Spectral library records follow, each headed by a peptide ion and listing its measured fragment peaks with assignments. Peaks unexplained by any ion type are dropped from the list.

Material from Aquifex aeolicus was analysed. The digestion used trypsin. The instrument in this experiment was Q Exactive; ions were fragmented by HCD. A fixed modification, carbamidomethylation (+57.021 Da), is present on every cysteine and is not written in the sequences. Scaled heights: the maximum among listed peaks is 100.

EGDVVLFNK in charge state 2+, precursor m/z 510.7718
159.077:6 = a2
169.061:19 = b2-H2O
185.165:10 = internal-VL-CO
187.071:5 = b2
187.108:54 = internal-DV-CO
213.160:14 = internal-VL
215.103:12 = internal-DV
243.145:6 = y2-H2O
244.129:15 = y2-NH3
261.156:78 = y2
262.119:9 = internal-FN
272.123:9 = internal-GDV
284.087:35 = b3-H2O
302.098:18 = b3
314.170:5 = internal-DVV
375.201:6 = internal-LFN
383.156:60 = b4-H2O
391.197:14 = y3-NH3
401.168:7 = b4
408.224:66 = y3
482.229:18 = b5-H2O
504.282:6 = y4-NH3
521.309:100 = y4
620.376:86 = y5
834.476:6 = y7
891.493:8 = y8
Confidence: 99%

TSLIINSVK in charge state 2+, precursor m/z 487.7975
161.092:54 = a2
171.076:19 = b2-H2O
189.087:52 = b2
246.179:9 = y2
284.161:53 = b3-H2O
302.171:19 = b3
333.214:24 = y3
447.256:24 = y4
560.339:94 = y5
673.421:100 = y6
786.506:77 = y7
873.539:22 = y8
Confidence: 99%

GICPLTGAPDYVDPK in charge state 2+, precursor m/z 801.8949
171.113:15 = b2
183.149:20 = internal-PL-CO
211.144:14 = internal-PL
226.155:10 = y2-H2O
230.095:3 = internal-CP-CO
244.166:100 = y2
258.091:6 = internal-CP
294.181:3 = internal-PLT-H2O
303.149:9 = a3
312.191:13 = internal-PLT
313.132:4 = b3-H2O
331.143:51 = b3
359.192:13 = y3
369.213:3 = internal-PLTG
371.175:29 = internal-ICP
376.151:6 = internal-PDY
428.196:6 = b4
440.250:17 = y4-H2O
458.260:4 = y4
472.222:11 = internal-CPLT
475.220:3 = internal-PDYV
541.282:4 = b5
590.246:51 = internal-PDYVD
614.333:5 = a6
621.324:16 = y5
624.319:3 = b6-H2O
627.823:9 = y12-H2O^2
636.826:17 = y12^2
642.325:5 = b6
707.837:8 = y13-H2O^2
716.844:22 = y13^2
752.380:3 = b8-H2O
770.386:6 = b8
815.393:7 = y7-H2O
833.403:60 = y7
904.442:13 = y8
961.462:64 = y9
1062.510:62 = y10
1175.592:17 = y11
1272.647:89 = y12
Confidence: 99%

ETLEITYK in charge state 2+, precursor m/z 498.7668
203.102:22 = a2
213.087:32 = b2-H2O
310.177:71 = y2
326.172:29 = b3-H2O
411.223:95 = y3
455.215:18 = b4-H2O
524.308:92 = y4
635.343:46 = y5-H2O
653.350:100 = y5
766.441:47 = y6
Confidence: 99%